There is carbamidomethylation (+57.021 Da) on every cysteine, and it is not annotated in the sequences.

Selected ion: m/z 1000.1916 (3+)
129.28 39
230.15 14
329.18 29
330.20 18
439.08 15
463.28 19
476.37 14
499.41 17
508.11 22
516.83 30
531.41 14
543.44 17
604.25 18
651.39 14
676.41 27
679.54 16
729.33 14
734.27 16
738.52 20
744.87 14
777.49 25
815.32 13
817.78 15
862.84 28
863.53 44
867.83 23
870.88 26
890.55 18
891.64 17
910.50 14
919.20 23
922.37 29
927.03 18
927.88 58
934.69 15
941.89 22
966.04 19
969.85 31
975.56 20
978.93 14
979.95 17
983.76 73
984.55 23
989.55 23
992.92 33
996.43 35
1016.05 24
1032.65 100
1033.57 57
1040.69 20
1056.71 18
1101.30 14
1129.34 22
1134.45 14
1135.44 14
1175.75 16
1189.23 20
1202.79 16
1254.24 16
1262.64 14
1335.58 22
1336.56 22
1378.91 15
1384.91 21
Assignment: no reliable match
Precursor neutral mass: 2997.553 Da

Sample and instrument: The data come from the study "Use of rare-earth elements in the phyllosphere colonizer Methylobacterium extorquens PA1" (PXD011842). Species: Methylorubrum extorquens PA1. Experimental condition: strain: PA1; material: bacterial cells. The proteins were cleaved with trypsin. Fragmentation by HCD; spectra measured on Orbitrap Fusion. MS2 resolution: low (0.5 m/z tolerance).